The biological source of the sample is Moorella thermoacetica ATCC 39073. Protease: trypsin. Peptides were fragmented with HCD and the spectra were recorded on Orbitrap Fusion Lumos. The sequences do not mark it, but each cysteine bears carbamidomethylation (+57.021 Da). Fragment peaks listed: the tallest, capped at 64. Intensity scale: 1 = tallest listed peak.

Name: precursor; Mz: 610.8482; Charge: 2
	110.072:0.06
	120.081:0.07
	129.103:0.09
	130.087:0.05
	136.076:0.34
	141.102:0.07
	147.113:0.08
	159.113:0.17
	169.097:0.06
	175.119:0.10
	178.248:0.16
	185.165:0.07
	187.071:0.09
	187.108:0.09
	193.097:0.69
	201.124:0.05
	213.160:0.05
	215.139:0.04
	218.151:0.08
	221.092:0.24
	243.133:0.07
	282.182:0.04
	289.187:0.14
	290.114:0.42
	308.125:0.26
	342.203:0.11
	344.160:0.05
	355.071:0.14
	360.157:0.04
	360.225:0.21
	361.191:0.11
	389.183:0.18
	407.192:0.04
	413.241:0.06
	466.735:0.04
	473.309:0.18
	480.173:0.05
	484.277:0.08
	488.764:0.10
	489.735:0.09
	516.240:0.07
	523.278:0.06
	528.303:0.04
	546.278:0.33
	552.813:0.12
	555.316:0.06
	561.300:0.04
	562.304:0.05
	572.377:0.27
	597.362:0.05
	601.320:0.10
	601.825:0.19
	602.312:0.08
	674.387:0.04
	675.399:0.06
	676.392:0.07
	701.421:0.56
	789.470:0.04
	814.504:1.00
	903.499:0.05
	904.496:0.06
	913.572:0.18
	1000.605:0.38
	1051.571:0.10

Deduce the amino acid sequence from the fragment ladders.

The precursor at m/z 610.8482 with charge 2+ has a neutral mass of 1219.682 Da.

y-ion ladder, read starting at the C-terminus, from H2O plus a proton (19.018):
y1 147.113: +128.095 = K
y2 218.151: +71.038 = A
y3 289.187: +71.036 = A
y4 360.225: +71.038 = A
y5 473.309: +113.084 = L/I
y6 572.377: +99.068 = V
y7 701.421: +129.044 = E
y8 814.504: +113.083 = L/I
y9 913.572: +99.068 = V
y10 1000.605: +87.033 = S
MH+ minus the last y ion: 220.08 = maybe G + Y; order not shown

b ions in order from the N-terminus, measured from a proton (1.007):
b2 221.092: +220.085 = maybe G + Y; order not shown
b3 308.125: +87.033 = S
b4 407.192: +99.067 = V

These steps get as far as <220.085>SVLEVLAAAK, leaving the gaps open. Any L could be I.

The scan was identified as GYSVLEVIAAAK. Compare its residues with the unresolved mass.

220.085: GY, 220.085 by calculation
The peptide's calculated mass is 1219.681 Da.

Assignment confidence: 99%
Identified fragments: y1-H2O at 129.103 | y1-NH3 at 130.087 | Imm-Y at 136.076 | y1 at 147.113 | int SV-CO at 159.113 | int SV-H2O at 169.097 | int VL-CO at 185.165 | int SV at 187.108 | a2 at 193.097 | y2-NH3 at 201.124 | int VL at 213.160 | int LE-CO at 215.139 | y2 at 218.151 | b2 at 221.092 | int LE at 243.133 | y3 at 289.187 | b3-H2O at 290.114 | b3 at 308.125 | int VLE at 342.203 | y4 at 360.225 | b4-H2O at 389.183 | b4 at 407.192 | int EVIA at 413.241 | y5 at 473.309 | y6 at 572.377 | y7 at 701.421 | y8 at 814.504 | y9 at 913.572 | y10 at 1000.605